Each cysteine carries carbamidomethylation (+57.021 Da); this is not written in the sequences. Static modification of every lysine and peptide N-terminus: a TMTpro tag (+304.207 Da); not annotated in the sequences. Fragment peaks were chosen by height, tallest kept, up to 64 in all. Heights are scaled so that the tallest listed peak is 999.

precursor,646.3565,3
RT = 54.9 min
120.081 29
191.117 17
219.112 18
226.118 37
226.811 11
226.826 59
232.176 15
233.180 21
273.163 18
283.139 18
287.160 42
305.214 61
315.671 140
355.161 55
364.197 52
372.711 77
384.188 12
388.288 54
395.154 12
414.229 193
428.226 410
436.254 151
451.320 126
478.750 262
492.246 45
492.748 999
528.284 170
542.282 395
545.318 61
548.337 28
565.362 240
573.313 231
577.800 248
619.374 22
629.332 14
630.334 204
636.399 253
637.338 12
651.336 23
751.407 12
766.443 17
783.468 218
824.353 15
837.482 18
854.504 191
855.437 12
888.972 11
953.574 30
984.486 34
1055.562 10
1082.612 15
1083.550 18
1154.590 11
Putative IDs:
* MHGPQEVAFANK	0.99
Formula: C74[13C]14H139N19[15N]4O23S; Calculated mass: 1936.0486 Da; Matched intensity: 82%; Bond coverage: 11 of 11
Ions assigned:
* 120.081 = immonium F
* 191.117 = int AF-CO
* 219.112 = int AF
* 226.118 = int PQ
* 283.139 = int GPQ
* 287.160 = b2++
* 305.214 = intact tag
* 315.671 = b3++
* 355.161 = int PQE
* 364.197 = b4++
* 428.226 = b5++
* 436.254 = b1
* 451.320 = y1
* 492.748 = b6++
* 542.282 = b7++
* 545.318 = a2
* 548.337 = y2-NH3
* 565.362 = y2
* 573.313 = b2
* 577.800 = b8++
* 619.374 = y3-NH3
* 630.334 = b3
* 636.399 = y3
* 651.336 = b9++
* 751.407 = y11++
* 766.443 = y4-NH3
* 783.468 = y4
* 837.482 = y5-NH3
* 854.504 = y5
* 855.437 = b5
* 953.574 = y6
* 984.486 = b6
* 1055.562 = a7
* 1082.612 = y7
* 1083.550 = b7
* 1154.590 = b8

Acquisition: Protein cleavage by trypsin. What were the spectra measured on? Orbitrap Fusion Lumos.